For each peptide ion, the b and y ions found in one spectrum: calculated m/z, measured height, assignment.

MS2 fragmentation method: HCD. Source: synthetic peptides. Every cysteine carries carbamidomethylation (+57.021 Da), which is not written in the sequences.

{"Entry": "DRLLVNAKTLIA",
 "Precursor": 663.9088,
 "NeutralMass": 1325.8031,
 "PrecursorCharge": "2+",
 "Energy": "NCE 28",
 "peak_mz": [203.139, 272.135, 316.223, 385.219, 391.730, 417.271, 455.777, 498.303, 506.301, 562.843, 597.372, 606.395, 616.403, 619.385, 711.415, 730.446, 782.452, 829.514, 910.547, 1011.595, 1124.679],
 "int": [160, 50, 30, 40, 10, 40, 70, 190, 539, 999, 470, 240, 20, 809, 170, 20, 390, 10, 320, 60, 50],
 "annotation": ["y2", "b2", "y3", "b3", "b7^2", "y4", "b8^2", "b4", "b9^2", "b10^2", "b5", "y11^2", "y6", "b11^2", "b6", "y7", "b7", "y8", "b8", "b9", "b10"]}

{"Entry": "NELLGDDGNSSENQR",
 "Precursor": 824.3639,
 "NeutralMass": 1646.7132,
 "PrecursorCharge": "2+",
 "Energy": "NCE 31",
 "peak_mz": [175.119, 244.093, 303.178, 357.177, 417.220, 470.261, 546.263, 633.295, 646.279, 702.821, 720.327, 834.370, 891.391, 1006.418, 1121.445, 1178.467, 1291.551, 1404.635],
 "int": [50, 729, 40, 749, 90, 40, 50, 90, 40, 20, 130, 60, 300, 240, 160, 999, 450, 90],
 "annotation": ["y1", "b2", "y2", "b3", "y3", "b4", "y4", "y5", "y12^2", "y13^2", "y6", "y7", "y8", "y9", "y10", "y11", "y12", "y13"]}

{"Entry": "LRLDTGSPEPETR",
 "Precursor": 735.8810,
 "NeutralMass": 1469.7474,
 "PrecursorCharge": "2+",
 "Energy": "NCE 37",
 "peak_mz": [175.119, 270.192, 276.167, 364.682, 383.277, 405.209, 420.732, 498.303, 502.262, 599.351, 631.305, 656.373, 679.339, 728.357, 743.405, 815.389, 840.457, 872.411, 969.500, 973.458, 1066.553, 1088.485, 1195.595, 1201.570, 1296.643],
 "int": [350, 170, 999, 10, 30, 20, 10, 579, 869, 40, 30, 40, 40, 270, 200, 80, 20, 190, 569, 470, 20, 150, 230, 210, 30],
 "annotation": ["y1", "b2", "y2", "y6^2", "b3", "y3", "b8^2", "b4", "y4", "b5", "y5", "b6", "y12^2", "y6", "b7", "y7", "b8", "y8", "b9", "y9", "b10", "y10", "b11", "y11", "b12"]}

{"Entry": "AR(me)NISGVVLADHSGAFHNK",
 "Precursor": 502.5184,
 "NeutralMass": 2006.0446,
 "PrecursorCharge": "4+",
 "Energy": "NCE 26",
 "peak_mz": [147.113, 261.156, 278.664, 356.204, 356.709, 398.215, 399.532, 406.243, 432.555, 449.220, 469.288, 506.733, 542.252, 556.320, 598.794, 613.342, 648.328, 673.342, 697.862, 712.410, 726.373, 760.374, 769.889, 811.478, 1083.497],
 "int": [20, 50, 110, 80, 90, 20, 100, 20, 140, 90, 120, 130, 549, 130, 999, 599, 829, 60, 30, 599, 320, 100, 130, 170, 30],
 "annotation": ["y1", "y2", "b5^2", "b3", "b7^2", "y3", "y11^3", "b8^2", "y12^3", "y8^2", "b4", "y9^2", "y10^2", "b5", "y11^2", "b6", "y12^2", "y6", "y13^2", "b7", "y14^2", "y7", "y15^2", "b8", "y10"]}

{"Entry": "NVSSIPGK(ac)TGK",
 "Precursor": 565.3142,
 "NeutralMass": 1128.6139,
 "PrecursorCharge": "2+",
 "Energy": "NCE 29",
 "peak_mz": [147.113, 204.134, 214.119, 301.151, 305.182, 315.184, 388.183, 475.287, 501.267, 532.309, 629.362, 742.446, 829.478, 916.510],
 "int": [20, 10, 360, 50, 30, 30, 20, 20, 40, 30, 999, 80, 130, 799],
 "annotation": ["y1", "y2", "b2", "b3", "y3", "y6^2", "b4", "y4", "b5", "y5", "y6", "y7", "y8", "y9"]}

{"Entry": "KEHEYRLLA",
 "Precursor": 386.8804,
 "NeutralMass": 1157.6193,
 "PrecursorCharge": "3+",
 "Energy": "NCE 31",
 "peak_mz": [198.106, 203.139, 258.145, 395.204, 422.209, 451.248, 472.324, 478.751, 515.769, 524.246, 535.293, 635.388, 687.310, 764.430],
 "int": [67, 166, 100, 333, 699, 233, 466, 133, 67, 67, 67, 999, 133, 866],
 "annotation": ["b3^2", "y2", "b2", "b3", "b6^2", "y7^2", "y4", "b7^2", "y8^2", "b4", "b8^2", "y5", "b5", "y6"]}

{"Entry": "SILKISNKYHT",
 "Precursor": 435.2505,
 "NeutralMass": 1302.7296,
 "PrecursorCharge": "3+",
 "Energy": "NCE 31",
 "peak_mz": [120.066, 201.123, 257.124, 420.188, 495.772, 548.283, 552.314, 662.326, 749.358, 862.442],
 "int": [460, 599, 749, 370, 669, 220, 799, 210, 999, 959],
 "annotation": ["y1", "b2", "y2", "y3", "y8^2", "y4", "y9^2", "y5", "y6", "y7"]}